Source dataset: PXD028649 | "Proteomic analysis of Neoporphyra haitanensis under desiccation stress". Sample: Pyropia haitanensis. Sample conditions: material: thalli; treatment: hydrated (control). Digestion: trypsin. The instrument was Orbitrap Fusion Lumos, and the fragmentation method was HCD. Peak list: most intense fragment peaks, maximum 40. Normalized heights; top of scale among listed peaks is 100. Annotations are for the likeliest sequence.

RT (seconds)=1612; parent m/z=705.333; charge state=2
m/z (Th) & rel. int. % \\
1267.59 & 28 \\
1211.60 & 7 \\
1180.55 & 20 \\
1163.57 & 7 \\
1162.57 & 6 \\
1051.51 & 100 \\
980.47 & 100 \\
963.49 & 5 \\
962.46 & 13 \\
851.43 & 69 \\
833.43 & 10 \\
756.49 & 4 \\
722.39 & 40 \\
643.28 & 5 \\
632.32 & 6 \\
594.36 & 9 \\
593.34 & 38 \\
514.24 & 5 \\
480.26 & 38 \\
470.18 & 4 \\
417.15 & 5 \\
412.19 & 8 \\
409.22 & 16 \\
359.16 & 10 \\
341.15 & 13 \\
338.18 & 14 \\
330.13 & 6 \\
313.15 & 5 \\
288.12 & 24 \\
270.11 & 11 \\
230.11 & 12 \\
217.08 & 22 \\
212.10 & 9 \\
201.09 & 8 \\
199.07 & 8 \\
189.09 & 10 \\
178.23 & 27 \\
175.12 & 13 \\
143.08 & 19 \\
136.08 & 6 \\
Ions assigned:
1051.51,y9
980.47,y8
851.43,y7
722.39,y6
593.34,y5
480.26,y4
1267.59,y11
288.12,int(ASE)
217.08,int(SE)
1180.55,y10
143.08,b2
409.22,y3
338.18,y2
175.12,y1
341.15,b4-18
962.46,y8-18
230.11,b3
270.11,int(ASE-18)
359.16,b4
189.09,int(SE-28)
212.10,b3-18
412.19,b5-18
199.07,int(SE-18)
201.09,int(EA)
330.13,int(EAE)
136.08,Y immonium
First choice: AASEAEEEIAAYR (confidence 99%)
Elemental formula: C59H92N16O24 | Monoisotopic mass: 1408.6470 Da | Matched intensity: 86% | Bond coverage: 11 of 12 | Source protein: Uncharacterized protein (I4F81_001501, A0ACC3BLW1) | Residues: 38-50 | Observed mass: 1408.651 Da | Residues the ladder does not order: none